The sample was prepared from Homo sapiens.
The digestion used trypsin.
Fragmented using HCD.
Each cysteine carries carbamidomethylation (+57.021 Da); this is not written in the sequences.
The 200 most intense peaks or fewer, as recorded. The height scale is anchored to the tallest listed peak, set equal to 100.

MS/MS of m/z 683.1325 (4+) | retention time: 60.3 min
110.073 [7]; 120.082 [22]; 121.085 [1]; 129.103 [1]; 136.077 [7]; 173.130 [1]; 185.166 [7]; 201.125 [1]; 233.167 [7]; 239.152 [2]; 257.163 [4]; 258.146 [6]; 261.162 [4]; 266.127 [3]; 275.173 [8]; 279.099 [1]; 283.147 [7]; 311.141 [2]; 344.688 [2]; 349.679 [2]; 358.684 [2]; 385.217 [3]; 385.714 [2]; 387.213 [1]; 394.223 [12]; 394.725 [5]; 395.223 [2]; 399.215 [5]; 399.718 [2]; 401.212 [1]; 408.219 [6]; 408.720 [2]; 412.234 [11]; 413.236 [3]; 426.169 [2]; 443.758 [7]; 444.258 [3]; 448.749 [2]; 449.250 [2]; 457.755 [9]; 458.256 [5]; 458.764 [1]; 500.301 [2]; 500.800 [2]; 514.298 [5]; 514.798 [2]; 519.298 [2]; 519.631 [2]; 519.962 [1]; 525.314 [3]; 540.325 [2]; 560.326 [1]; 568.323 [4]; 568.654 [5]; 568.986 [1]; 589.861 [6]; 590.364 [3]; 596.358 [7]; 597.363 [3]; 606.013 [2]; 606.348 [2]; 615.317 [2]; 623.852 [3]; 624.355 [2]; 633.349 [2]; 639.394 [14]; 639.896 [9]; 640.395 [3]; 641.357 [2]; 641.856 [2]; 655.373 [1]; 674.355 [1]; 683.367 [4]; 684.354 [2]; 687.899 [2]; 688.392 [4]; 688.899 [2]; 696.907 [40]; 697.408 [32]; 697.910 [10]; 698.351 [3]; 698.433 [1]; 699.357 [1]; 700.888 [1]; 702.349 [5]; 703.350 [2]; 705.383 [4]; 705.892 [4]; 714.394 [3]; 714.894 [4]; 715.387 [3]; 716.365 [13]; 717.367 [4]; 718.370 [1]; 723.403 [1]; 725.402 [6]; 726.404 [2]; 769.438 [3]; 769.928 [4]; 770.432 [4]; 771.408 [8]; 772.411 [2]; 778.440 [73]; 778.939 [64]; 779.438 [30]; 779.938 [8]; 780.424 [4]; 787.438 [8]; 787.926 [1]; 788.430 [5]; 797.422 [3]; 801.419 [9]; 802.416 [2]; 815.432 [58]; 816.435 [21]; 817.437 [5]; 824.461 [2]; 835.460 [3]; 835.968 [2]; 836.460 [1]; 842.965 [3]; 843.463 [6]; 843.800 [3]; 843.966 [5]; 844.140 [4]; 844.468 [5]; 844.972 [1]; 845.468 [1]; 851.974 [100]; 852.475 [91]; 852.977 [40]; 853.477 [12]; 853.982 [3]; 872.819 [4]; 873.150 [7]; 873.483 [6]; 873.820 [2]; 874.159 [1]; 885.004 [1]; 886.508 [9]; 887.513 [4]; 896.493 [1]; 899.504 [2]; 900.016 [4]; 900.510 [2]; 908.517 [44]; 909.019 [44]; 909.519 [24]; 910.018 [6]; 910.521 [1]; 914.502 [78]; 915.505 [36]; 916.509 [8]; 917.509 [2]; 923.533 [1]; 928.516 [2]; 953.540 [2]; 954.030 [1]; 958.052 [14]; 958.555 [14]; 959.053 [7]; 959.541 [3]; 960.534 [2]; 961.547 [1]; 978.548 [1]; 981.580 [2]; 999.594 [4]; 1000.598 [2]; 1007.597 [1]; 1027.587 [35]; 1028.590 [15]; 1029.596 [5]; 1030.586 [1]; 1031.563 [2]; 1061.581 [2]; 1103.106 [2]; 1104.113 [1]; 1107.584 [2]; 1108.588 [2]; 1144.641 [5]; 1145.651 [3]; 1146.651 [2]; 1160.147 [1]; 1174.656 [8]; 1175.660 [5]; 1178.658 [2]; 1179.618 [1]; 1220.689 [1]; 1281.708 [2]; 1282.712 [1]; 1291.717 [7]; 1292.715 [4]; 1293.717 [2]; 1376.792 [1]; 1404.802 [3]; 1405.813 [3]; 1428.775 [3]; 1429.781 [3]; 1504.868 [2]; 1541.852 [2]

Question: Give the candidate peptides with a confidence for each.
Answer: LSERETVVIFYDVVRVVEALHQK
Posterior probability: 99%

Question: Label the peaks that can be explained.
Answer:
110.073 H immonium
120.082 F immonium
121.085 F immonium M+1
129.103 y1-H2O
136.077 Y immonium
173.130 a2
201.125 b2
233.167 int(IF-CO)
257.163 y2-H2O
258.146 y2-NH3
261.162 int(IF)
266.127 int(HQ)
275.173 y2
279.099 int(YD)
283.147 int(FY-CO)
311.141 int(FY)
349.679 b6-H2O++
358.684 b6++
394.223 y3-H2O
395.223 y3-H2O M+1
399.215 b7-H2O++
399.718 b7-H2O++ M+1
408.219 b7++
408.720 b7++ M+1
412.234 y3
413.236 y3 M+1
426.169 int(FYD)
448.749 b8-H2O++
449.250 b8-H2O++ M+1
457.755 b8++
458.256 b8++ M+1
514.298 b9++
514.798 b9++ M+1
519.298 y13+++
519.631 y13+++ M+1
519.962 y13+++ M+2
525.314 y4
540.325 y9++
568.323 y14+++
568.654 y14+++ M+1
568.986 y14+++ M+2
589.861 y10++
590.364 y10++ M+1
596.358 y5
597.363 y5 M+1
606.013 y15+++
606.348 y15+++ M+1
615.317 b5
639.394 y11++
639.896 y11++ M+1
640.395 y11++ M+2
687.899 y12-H2O++
688.392 y12-NH3++
688.899 y12-NH3++ M+1
696.907 y12++
697.408 y12++ M+1
697.910 y12++ M+2
698.351 b6-H2O
699.357 b6-H2O M+1
716.365 b6
717.367 b6 M+1
718.370 b6 M+2
725.402 y6
726.404 y6 M+1
769.438 y13-H2O++
769.928 y13-NH3++
770.432 y13-NH3++ M+1
778.440 y13++
778.939 y13++ M+1
779.438 y13++ M+2
779.938 y13++ M+3
787.438 a7
797.422 b7-H2O
815.432 b7
816.435 b7 M+1
817.437 b7 M+2
824.461 y7
842.965 y14-H2O++
843.463 y14-NH3++
843.966 y14-NH3++ M+1
844.468 y14-NH3++ M+2
844.972 y14-NH3++ M+3
851.974 y14++
852.475 y14++ M+1
852.977 y14++ M+2
853.477 y14++ M+3
872.819 y22+++
873.150 y22+++ M+1
873.483 y22+++ M+2
873.820 y22+++ M+3
886.508 a8
887.513 a8 M+1
896.493 b8-H2O
899.504 y15-H2O++
908.517 y15++
909.019 y15++ M+1
909.519 y15++ M+2
910.018 y15++ M+3
914.502 b8
915.505 b8 M+1
916.509 b8 M+2
917.509 b8 M+3
923.533 y8
953.540 b16++
958.052 y16++
958.555 y16++ M+1
959.053 y16++ M+2
999.594 a9
1000.598 a9 M+1
1007.597 y17++
1027.587 b9
1028.590 b9 M+1
1029.596 b9 M+2
1103.106 b19++
1174.656 b10
1175.660 b10 M+1

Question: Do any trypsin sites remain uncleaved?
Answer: The enzyme failed to cut after R4 and R15, giving a count of 2.

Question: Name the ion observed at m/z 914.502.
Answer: Peak at m/z 914.502, assigned b8: the first 8 residues (LSERETVV), charge 1+.

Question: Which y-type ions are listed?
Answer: y2, y3, y4, y5, y6, y7, y8, y9, y10, y11, y12, y13, y14, y15, y16, y17 and y22.